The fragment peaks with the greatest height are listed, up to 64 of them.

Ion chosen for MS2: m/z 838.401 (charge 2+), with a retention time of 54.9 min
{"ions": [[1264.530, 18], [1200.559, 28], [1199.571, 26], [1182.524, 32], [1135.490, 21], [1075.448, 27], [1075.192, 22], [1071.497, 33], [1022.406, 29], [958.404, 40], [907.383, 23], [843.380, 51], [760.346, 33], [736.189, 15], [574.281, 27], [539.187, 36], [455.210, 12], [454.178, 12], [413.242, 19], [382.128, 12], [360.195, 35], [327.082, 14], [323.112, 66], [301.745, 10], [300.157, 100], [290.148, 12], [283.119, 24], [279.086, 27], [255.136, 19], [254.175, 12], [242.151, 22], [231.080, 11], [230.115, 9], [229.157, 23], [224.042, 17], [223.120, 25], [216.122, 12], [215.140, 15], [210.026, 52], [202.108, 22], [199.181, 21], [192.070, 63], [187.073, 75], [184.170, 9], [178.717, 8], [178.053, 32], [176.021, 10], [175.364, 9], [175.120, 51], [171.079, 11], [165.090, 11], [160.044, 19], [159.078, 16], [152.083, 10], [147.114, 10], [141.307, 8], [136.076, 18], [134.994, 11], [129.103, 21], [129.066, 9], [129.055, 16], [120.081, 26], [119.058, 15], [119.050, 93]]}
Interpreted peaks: y1 = 175.120, y2 = 290.148, y4 = 574.281, y6 = 760.346, y7 = 907.383, y8 = 1022.406, y9 = 1135.490, b2 = 187.073, b3 = 300.157, b4 = 413.242, y7-CH4SO = 843.380, y8-CH4SO = 958.404, y9-CH4SO = 1071.497, a2 = 159.078, Imm-F = 120.081
ID: DALIQIDM[Oxidation]GEFHDR, probability 0.99
Molecular formula: C71H110N20O25S | Calculated monoisotopic mass: 1674.7672 Da | Cleavages seen: 10 of 13 | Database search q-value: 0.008 | Protein's organism: Mycolicibacterium smegmatis | Neutral mass: 1674.787 Da | Specificity: one end was not made by the enzyme | Order not shown by the fragments: D1-A2, G9-E10, F11-H12

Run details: Material from Mycolicibacterium smegmatis MC2 155 was analysed. The sample: strain: MC2155; treatment: anti-FLAG co-immunoprecipitation. The protease here was trypsin. What were the spectra measured on? Q Exactive.